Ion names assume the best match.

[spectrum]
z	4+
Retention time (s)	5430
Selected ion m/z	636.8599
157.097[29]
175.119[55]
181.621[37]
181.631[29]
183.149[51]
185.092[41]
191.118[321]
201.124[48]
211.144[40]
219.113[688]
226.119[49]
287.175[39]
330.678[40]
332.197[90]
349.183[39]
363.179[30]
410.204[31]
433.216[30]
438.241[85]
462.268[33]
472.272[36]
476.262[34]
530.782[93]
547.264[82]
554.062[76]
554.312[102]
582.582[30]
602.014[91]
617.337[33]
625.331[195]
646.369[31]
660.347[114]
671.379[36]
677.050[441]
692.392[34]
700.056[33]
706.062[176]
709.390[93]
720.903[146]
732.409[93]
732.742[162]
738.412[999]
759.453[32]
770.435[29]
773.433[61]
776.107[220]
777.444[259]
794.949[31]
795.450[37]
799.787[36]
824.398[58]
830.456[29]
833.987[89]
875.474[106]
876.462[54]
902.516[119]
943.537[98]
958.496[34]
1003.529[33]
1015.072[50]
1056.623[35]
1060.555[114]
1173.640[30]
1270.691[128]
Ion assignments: 157.097 [int(PS-CO)], 175.119 [y1], 183.149 [int(LP-CO)], 185.092 [int(PS)], 191.118 [a2], 201.124 [int(LS)], 211.144 [int(LP)], 219.113 [b2], 226.119 [int(PQ)], 332.197 [b3], 349.183 [y3], 363.179 [int(PQH)], 410.204 [int(PSPQ)], 438.241 [y7++], 462.268 [y4], 476.262 [int(PQHI)], 530.782 [y9++], 547.264 [int(PSPQH)], 554.062 [y20++++], 554.312 [y20++++ iso1], 602.014 [y16+++], 625.331 [y5], 646.369 [int(PQHILG)], 660.347 [int(PSPQHI)], 677.050 [y18+++], 692.392 [y12++], 706.062 [y19+++], 720.903 [y13++], 738.412 [y6], 776.107 [y21+++], 777.444 [y14++], 799.787 [y22+++], 833.987 [y15++], 875.474 [y7], 902.516 [y16++], 1003.529 [y8], 1015.072 [y18++], 1060.555 [y9], 1173.640 [y10], 1270.691 [y11]
Leading candidate: FALPSPQHILGLPIGQHIYLSSR
Confidence in the match: confident, 99%
Chemical formula: C119H186N32O30
Calculated monoisotopic mass: 2543.4013 Da
Precursor mass error: +3.6 ppm
Share of listed intensity explained: 82%
Cleavages seen: 20 of 22
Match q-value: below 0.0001

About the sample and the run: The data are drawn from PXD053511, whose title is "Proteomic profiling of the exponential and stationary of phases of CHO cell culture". organism=Cricetulus griseus. The sample: strain: CHO-K1GS (non-antibody producing); material: cell pellet; medium: CD FortiCHO with 4 mM L-glutamine; treatment: cycloheximide before harvest; dose: 100 µg/ml for 5 min; time: 96 h (exponential phase). The proteins were cleaved with trypsin. These are HCD spectra acquired on Orbitrap Eclipse.